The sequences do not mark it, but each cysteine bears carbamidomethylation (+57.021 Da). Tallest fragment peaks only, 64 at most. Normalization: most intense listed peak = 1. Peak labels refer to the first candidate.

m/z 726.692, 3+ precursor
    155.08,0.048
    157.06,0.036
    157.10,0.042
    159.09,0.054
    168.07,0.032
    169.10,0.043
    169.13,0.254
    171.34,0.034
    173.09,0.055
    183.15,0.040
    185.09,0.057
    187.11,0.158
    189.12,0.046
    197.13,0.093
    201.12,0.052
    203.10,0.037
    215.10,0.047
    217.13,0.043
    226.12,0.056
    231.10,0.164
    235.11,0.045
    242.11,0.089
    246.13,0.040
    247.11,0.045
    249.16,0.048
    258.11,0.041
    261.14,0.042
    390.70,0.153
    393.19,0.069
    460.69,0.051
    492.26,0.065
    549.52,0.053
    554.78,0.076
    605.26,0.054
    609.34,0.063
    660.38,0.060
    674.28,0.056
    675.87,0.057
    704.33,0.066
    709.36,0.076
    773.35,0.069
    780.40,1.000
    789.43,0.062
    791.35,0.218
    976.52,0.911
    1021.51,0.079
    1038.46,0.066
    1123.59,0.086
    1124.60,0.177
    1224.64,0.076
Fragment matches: 261.14 y2; 780.40 y6; 390.70 y6^2; 976.52 y8; 1123.59 y9; 1224.64 y10; 185.09 b2; 242.11 b3; 791.35 b8; 674.28 b7-H2O; 773.35 b8-H2O; 157.10 a2; 155.08 int. PG; 169.13 int. PV-CO; 197.13 int. PV; 235.11 int. FS; 605.26 int. PGFSSE
Interpretation: SPGFSSEVYTFPVPERHLE
Assignment confidence: probable, 90%
Modifications: none; Chemical formula: C100H144N24O31; Monoisotopic mass: 2177.0429 Da; Intensity explained: 61%; Backbone bonds with an ion: 8 of 18; Protein: Cadherin-1 (Cdh1, P09803)

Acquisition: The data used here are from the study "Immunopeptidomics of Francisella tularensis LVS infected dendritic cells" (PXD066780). Prep note: protease digestion skipped. The spectra were recorded on Q Exactive.